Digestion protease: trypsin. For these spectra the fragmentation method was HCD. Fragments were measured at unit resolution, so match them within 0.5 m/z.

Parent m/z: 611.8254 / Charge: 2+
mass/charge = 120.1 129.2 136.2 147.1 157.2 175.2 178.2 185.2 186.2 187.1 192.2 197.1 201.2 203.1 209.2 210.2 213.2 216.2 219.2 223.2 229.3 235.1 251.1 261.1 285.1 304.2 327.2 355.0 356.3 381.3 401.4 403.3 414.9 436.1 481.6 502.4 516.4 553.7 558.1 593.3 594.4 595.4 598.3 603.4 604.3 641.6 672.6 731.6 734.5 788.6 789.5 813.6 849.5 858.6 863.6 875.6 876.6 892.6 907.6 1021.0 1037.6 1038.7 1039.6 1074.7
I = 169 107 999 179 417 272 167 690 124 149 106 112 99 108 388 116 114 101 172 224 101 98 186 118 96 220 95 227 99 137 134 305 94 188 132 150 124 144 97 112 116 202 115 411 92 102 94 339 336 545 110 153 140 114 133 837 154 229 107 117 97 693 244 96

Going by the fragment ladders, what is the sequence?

From precursor m/z 611.8254 and charge 2+, the neutral mass comes to 1221.636 Da.

The y ladder begins at 19.018 (water plus a proton) and is read from the C-terminus:
y1 175.2: +156.2 = R
y2 304.2: +129.0 = E
y3 403.3: +99.1 = V
y4 516.4: +113.1 = L/I
y5 603.4: +87.0 = S
y6 731.6: +128.2 = K/Q
y7 788.6: +57.0 = G
y8 875.6: +87.0 = S
y9 1038.7: +163.1 = Y
From the last y ion to the whole peptide (MH+): 183.9 = a gap that may be A + L/I, or P + S (this step gives no order)

Partial sequence: {183.9}YSG(K/Q)SLVER. L = Leu or Ile.

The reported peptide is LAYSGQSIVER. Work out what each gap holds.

- LA: calculated 184.121, observed 183.9
Total: 1221.635 Da calculated, 1221.636 Da from the precursor.

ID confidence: high, 99%
Ions assigned: 136.2: Y immonium | 157.2: a2 or y1-H2O | 175.2: y1 | 185.2: b2 | 304.2: y2 | 403.3: y3 | 516.4: y4 | 603.4: y5 | 604.3: y5 isotope | 731.6: y6 | 788.6: y7 | 789.5: y7 isotope | 858.6: y8-NH3 | 875.6: y8 | 876.6: y8 isotope | 1038.7: y9 | 1039.6: y9 isotope